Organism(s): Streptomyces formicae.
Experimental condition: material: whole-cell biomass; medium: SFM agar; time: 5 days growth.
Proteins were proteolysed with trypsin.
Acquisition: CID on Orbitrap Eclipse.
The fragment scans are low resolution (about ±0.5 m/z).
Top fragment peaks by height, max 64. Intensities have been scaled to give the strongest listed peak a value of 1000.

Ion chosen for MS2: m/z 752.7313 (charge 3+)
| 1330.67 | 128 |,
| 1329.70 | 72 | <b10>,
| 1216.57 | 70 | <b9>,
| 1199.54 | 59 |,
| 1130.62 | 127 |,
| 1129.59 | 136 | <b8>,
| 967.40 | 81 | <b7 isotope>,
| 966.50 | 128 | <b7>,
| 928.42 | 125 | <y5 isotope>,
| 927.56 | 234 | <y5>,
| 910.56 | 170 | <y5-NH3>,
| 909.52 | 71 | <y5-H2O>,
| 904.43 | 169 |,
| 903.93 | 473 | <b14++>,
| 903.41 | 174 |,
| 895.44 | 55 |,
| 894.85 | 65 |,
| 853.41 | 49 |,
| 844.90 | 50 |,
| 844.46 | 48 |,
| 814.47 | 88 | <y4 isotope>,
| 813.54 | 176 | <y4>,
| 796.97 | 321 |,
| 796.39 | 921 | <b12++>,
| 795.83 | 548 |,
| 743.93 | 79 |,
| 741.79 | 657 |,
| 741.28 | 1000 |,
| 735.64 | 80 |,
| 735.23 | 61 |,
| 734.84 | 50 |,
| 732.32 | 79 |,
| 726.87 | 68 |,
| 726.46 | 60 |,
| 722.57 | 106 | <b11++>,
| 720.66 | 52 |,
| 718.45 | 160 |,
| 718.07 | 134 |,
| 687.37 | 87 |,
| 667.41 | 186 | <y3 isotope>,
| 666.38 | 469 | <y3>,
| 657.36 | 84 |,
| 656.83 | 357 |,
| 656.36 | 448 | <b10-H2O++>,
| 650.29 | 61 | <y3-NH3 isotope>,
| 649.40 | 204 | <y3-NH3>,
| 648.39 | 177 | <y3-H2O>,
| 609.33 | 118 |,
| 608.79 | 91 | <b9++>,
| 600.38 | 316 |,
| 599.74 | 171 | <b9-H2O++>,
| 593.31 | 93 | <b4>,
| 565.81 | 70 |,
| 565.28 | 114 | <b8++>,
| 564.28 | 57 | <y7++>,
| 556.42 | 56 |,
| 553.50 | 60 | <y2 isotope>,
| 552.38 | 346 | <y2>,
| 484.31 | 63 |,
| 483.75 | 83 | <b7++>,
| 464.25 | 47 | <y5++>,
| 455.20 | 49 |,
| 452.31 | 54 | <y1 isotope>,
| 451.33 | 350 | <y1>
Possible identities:
1) (tmtpro)-SGGSPFEYSLNFNTK(tmtpro) (99%)
Modified residues: a TMTpro tag on the N-terminus and a TMTpro tag on K15
Theoretical neutral mass: 2255.1719 Da
Precursor error: +0.1 ppm
Cleavages seen: 9 of 14
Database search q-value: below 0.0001
Protein match: Oligopeptide ABC transporter, periplasmic oligopeptide-binding protein OppA (KY5_0067, A0A291Q0Q4)
Location: 301-315